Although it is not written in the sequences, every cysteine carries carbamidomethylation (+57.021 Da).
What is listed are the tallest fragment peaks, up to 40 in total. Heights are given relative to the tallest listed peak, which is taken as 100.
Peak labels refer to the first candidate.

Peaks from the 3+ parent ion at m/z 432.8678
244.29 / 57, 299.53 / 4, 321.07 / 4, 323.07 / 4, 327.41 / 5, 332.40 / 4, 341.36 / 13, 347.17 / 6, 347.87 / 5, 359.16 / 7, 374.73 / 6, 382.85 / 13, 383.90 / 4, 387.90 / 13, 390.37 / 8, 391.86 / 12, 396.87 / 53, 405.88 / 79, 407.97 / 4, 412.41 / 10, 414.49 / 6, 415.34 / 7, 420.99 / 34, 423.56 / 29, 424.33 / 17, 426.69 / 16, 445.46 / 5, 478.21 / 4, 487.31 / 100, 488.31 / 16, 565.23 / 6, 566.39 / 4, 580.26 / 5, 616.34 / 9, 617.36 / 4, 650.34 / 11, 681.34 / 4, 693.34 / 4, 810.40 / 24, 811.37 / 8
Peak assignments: y5++ = 244.29, b5++ = 341.36, y7++ = 359.16, y4 = 390.37, b6-H2O++ = 396.87, b6++ = 405.88, y5 = 487.31, y5 iso1 = 488.31, b4 = 580.26, y6 = 616.34, y6 iso1 = 617.36, b5 = 681.34, b6 = 810.40, b6 iso1 = 811.37
Call: YREMTEPGGEK, 0.99
Mods: none
Chemical formula: C54H85N15O20S
Precursor mass error: -0.0 ppm

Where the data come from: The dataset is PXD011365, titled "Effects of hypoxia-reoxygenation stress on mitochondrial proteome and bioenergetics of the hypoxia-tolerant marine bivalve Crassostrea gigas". Sample: Magallana gigas. Sample conditions: material: gill mitochondria; extract: phosphoprotein-enriched mitochondrial proteins. The digesting enzyme was trypsin. Fragments were measured at unit resolution, so match them within 0.5 m/z.